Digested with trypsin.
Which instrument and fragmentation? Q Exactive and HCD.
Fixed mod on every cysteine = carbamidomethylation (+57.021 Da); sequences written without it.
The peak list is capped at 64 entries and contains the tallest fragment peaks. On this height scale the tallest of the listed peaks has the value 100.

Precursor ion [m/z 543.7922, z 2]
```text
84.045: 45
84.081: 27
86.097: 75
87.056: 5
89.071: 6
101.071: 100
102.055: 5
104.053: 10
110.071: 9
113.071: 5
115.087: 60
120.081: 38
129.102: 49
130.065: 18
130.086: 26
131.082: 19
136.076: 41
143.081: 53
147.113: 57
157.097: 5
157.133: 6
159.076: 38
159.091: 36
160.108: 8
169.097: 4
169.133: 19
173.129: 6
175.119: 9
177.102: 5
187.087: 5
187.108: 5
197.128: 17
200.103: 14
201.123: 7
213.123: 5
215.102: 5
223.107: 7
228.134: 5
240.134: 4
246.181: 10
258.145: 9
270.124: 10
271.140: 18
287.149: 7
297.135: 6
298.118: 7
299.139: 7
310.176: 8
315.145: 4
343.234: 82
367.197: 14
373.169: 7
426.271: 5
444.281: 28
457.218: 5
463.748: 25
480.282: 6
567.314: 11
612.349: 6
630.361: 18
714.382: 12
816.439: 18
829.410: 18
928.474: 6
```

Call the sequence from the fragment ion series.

Precursor record: m/z 543.7922 | charge 2+ | neutral mass 1085.570 Da.

y-ion ladder, read starting at the C-terminus, from H2O plus a proton (19.018):
y1 147.113: +128.095 = K
y2 246.181: +99.068 = V
y3 343.234: +97.053 = P
y4 444.281: +101.047 = T
y5 630.361: +186.080 = W
y6 816.439: +186.078 = W
Subtracting the last y ion from MH+: 270.14 = a gap that fits N + R (order open)

b ladder as read from the N-terminus, with a proton (1.007) as the base:
b2 143.081: +142.074 = maybe A + A
b3 271.140: +128.059 = Q
b4 457.218: +186.078 = W

These steps get as far as [142.074 Da]QWWTPVK, leaving the gaps open.

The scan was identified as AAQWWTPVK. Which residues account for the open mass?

- AA: calculated 142.074, observed 142.074
Peptide mass: 1085.566 Da (calculated).

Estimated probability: 0.99
Peak assignments: 147.113 is y1, 246.181 is y2, 343.234 is y3, 444.281 is y4, 630.361 is y5, 816.439 is y6, 143.081 is b2, 271.140 is b3, 457.218 is b4, 129.102 is y1-H2O, 130.086 is y1-NH3, 426.271 is y4-H2O, 612.349 is y5-H2O, 463.748 is y7-H2O++, 115.087 is a2, 84.045 is immonium Q-NH3, 84.081 is immonium K-NH3, 101.071 is immonium Q, 159.091 is immonium W